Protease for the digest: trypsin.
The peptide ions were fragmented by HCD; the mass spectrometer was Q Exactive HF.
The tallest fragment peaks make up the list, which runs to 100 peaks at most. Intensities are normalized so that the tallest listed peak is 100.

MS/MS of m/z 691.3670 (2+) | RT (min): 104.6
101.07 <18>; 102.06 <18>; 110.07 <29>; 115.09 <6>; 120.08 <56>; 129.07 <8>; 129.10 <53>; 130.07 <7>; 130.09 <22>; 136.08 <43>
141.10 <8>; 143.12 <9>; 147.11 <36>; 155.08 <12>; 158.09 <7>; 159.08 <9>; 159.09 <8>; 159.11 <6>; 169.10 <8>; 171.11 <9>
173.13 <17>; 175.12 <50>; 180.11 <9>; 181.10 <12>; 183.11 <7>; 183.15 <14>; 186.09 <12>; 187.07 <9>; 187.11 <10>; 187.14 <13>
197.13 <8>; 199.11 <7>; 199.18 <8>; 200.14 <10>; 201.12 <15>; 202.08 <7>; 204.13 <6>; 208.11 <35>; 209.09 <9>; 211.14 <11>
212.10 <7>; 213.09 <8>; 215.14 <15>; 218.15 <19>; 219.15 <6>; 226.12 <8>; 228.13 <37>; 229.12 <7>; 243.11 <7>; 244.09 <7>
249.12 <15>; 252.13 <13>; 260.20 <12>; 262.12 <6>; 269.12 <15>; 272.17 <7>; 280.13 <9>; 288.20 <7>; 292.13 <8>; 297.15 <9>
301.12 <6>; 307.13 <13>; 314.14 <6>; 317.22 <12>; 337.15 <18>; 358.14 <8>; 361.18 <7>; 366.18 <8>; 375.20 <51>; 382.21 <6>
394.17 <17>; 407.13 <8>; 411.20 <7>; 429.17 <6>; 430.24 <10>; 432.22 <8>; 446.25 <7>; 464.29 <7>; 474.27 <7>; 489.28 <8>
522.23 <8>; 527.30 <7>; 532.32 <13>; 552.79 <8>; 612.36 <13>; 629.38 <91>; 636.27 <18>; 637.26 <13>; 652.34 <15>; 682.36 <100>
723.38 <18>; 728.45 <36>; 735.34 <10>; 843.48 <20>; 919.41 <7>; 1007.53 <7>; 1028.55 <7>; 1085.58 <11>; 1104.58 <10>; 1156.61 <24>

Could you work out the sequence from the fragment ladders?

For precursor m/z 691.3670 and charge 2+: neutral mass 1380.719 Da.

The y series goes from the C-terminus, and its starting value is water plus a proton (19.018):
y1 175.12: +156.10 = R
y2 288.20: +113.08 = L/I
y4 532.32: +244.12 = possibly F + P, or L/I + M (order not shown)
y5 629.38: +97.06 = P
y6 728.45: +99.07 = V
y7 843.48: +115.03 = D
y9 1028.55: +185.07 = possibly A + N, or G + Q (order not shown)
y10 1085.58: +57.03 = G
y11 1156.61: +71.03 = A
Delta mass, final y ion to intact peptide (MH+): 225.12 = possibly P + Q (order not shown)

Reading from the N-terminal end, the b series starts at a proton (1.007):
b2 226.12: +225.11 = possibly P + Q (order not shown)
b3 297.15: +71.03 = A
b ion 411.20: +114.05 = perhaps N, or G + G

The complement of y 1028.55 lies 57.02 from b 411.20: G
The complement of y 843.48 lies 128.05 from b 411.20: Q

These steps get as far as <225.11>AGGQDVP<244.12>LR, leaving the gaps open. I and L are not distinguished.

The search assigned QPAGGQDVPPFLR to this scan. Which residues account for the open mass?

- QP: calculated 225.111, observed 225.11
- PF: calculated 244.121, observed 244.12
Its calculated mass is 1380.715 Da, and the precursor gives 1380.719.

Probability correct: 99%
Identified fragments:
682.36 → precursor-H2O++
629.38 → y5
120.08 → imm(F)
175.12 → y1
728.45 → y6
208.11 → b2-H2O
1156.61 → y11
843.48 → y7
101.07 → a1
636.27 → b7-H2O
337.15 → b4-NH3
394.17 → b5-NH3
612.36 → y5-NH3
532.32 → y4
637.26 → b7-NH3
186.09 → internal-GQ
1085.58 → y10
735.34 → b8-H2O
280.13 → b3-NH3
297.15 → b3
209.09 → b2-NH3
358.14 → internal-GGQD
129.07 → internal-AG
226.12 → b2
141.10 → internal-PA-CO
522.23 → b6-NH3
169.10 → internal-PA
197.13 → internal-VP
244.09 → internal-QD
1028.55 → y9
411.20 → b5
243.11 → internal-GGQ
158.09 → y1-NH3
288.20 → y2
314.14 → internal-AGGQ
301.12 → internal-GQD